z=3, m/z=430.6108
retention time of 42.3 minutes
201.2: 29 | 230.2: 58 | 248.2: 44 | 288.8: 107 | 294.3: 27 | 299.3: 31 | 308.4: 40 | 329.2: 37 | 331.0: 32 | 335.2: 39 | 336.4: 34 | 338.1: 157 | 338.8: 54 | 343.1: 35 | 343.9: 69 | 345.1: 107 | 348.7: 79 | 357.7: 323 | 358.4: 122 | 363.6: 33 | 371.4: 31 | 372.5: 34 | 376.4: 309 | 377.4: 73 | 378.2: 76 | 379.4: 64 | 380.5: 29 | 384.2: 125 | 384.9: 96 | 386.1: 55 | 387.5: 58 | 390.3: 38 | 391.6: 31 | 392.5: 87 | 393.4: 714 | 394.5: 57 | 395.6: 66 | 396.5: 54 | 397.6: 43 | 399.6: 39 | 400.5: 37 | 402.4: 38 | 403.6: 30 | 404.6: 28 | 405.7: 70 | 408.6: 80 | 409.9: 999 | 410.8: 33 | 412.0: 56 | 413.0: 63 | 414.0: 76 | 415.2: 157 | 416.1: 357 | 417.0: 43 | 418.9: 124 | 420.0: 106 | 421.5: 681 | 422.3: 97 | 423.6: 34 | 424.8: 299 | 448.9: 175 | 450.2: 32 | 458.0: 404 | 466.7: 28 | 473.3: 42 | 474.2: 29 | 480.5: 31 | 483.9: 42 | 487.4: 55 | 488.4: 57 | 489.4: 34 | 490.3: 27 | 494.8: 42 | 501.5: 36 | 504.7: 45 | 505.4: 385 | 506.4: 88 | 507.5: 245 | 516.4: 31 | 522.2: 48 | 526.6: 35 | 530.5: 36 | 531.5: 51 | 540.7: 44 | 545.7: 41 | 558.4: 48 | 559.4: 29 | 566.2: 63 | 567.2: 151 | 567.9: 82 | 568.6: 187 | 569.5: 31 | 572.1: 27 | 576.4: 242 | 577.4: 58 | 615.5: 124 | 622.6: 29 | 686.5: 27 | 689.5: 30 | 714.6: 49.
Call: K[TMT6plex]GTVVAEK[TMT6plex] [fairly confident, 85%]; alternatively something else [doubtful, 15%]
Formula: C52[13C]8H106N12[15N]2O16 | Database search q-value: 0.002 | Species: Mus musculus | Neutral mass: 1288.811 Da
Annotated peaks: [(393.4, "b(6)^2"), (458.0, "b(7)^2"), (505.4, "y(2)"), (357.7, "b(5)^2"), (376.4, "y(1)"), (424.8, "precursor-H2O^3"), (576.4, "y(3)"), (448.9, "b(7)-H2O^2"), (615.5, "b(4)"), (288.8, "y(3)^2"), (506.4, "y(2) 13C"), (377.4, "y(1) 13C"), (577.4, "y(3) 13C"), (714.6, "b(5)"), (516.4, "b(3)")]

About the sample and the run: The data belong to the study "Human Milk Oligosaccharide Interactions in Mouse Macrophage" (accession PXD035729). Sample origin: Mus musculus. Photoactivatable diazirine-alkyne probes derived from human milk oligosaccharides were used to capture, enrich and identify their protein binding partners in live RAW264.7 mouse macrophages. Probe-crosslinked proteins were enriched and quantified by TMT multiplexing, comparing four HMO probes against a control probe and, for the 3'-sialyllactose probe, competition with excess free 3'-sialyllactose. Conditions of this sample: strain: RAW 264.7; material: macrophage cells; extract: streptavidin enrichment of probe-crosslinked proteins. Digest: trypsin. Fragment ions were generated by CID. Fragments were measured at unit resolution, so match them within 0.5 m/z.